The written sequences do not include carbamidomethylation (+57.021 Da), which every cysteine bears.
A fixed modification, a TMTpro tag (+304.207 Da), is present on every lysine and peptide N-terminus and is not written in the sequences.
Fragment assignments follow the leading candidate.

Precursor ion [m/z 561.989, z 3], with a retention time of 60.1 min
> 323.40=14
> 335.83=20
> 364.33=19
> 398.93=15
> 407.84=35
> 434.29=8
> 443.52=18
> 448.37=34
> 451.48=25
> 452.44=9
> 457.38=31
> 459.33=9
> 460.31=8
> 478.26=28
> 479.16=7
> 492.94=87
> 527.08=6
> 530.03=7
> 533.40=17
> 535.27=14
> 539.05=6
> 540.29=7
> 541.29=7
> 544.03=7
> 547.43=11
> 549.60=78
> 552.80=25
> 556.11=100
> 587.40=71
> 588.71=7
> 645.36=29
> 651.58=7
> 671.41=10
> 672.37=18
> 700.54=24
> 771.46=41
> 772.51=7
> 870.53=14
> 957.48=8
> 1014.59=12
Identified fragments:
y(5): 587.40
y(6) +L: 700.54
y(7) +A: 771.46
y(8) +V: 870.53
y(9) +S: 957.48
y(10) +G: 1014.59
b(2) +VE: 533.40
b(3)(2+) +H: 335.83
b(4)(2+) +G: 364.33
b(5)(2+) +S: 407.84
b(6)(2+) +V: 457.38
b(7)(2+) +A: 492.94
b(8)(2+) +L: 549.60
b(6)-H2O(2+): 448.37
b(8)-H2O(2+): 540.29
parent-H2O(3+): 556.11
y(7) isotope: 772.51
Matches:
1. VEHGSVALPAIMR (confidence 0.99)
Molecular formula: C68[13C]7H127N19[15N]2O20S
Theoretical neutral mass: 1682.9463 Da
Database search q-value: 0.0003
Observed mass: 1682.945 Da
Order not shown by the fragments: V1-E2, P9-R13

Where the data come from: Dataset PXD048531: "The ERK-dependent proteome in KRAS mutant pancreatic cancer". The sample derives from Homo sapiens. Experimental condition: material: cultured cells; health: pancreatic ductal adenocarcinoma (KRAS mutant); extract: total peptides (global proteome); multiplexed conditions: SCH772984 1 uM vs vehicle (DMSO), 1 h and 24 h; fraction: 8. Cleavage enzyme: trypsin. The spectra come from Orbitrap Fusion Lumos, and fragmentation was by CID. Expect fragment mass errors of up to 0.5 m/z.